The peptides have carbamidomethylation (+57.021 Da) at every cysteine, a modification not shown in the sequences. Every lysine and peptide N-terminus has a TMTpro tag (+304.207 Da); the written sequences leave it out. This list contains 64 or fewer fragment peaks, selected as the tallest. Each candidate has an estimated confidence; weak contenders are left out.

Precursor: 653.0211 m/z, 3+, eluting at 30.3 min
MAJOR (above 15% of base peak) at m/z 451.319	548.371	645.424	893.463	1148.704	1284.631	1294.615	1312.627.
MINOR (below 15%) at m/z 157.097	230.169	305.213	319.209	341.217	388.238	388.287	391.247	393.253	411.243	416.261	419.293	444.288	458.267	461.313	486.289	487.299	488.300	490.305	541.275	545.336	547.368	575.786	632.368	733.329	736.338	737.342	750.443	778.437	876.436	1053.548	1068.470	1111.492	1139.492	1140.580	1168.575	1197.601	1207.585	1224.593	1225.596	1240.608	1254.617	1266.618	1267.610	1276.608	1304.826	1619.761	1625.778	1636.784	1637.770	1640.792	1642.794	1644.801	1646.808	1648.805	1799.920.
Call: RTSEDTSSGSPPK, 99%
PTMs: only the fixed ones; Chemical formula: C69[13C]14H139N19[15N]4O30; Mass error: +0.3 ppm; Bonds covered: 9 of 12; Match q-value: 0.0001; Species: Mus musculus; Precursor neutral mass: 1956.041 Da; Order not shown by the fragments: T2-E4, T6-S7
Ion assignments: [(305.213, "tag ion"), (451.319, "y1"), (461.313, "b1"), (541.275, "b7^2"), (545.336, "b2-NH3"), (548.371, "y2"), (575.786, "b8-H2O^2"), (632.368, "b3-NH3"), (645.424, "y3"), (750.443, "a4"), (778.437, "b4"), (876.436, "b5-NH3"), (893.463, "b5"), (1140.580, "a8"), (1168.575, "b8"), (1197.601, "a9"), (1207.585, "b9-H2O"), (1225.596, "b9"), (1284.631, "a10"), (1294.615, "b10-H2O"), (1312.627, "b10")]

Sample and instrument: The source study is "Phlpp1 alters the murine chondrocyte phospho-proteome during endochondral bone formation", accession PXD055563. The sample was taken from Mus musculus. Proteins were cut into peptides with trypsin. Instrument: Orbitrap Fusion Lumos.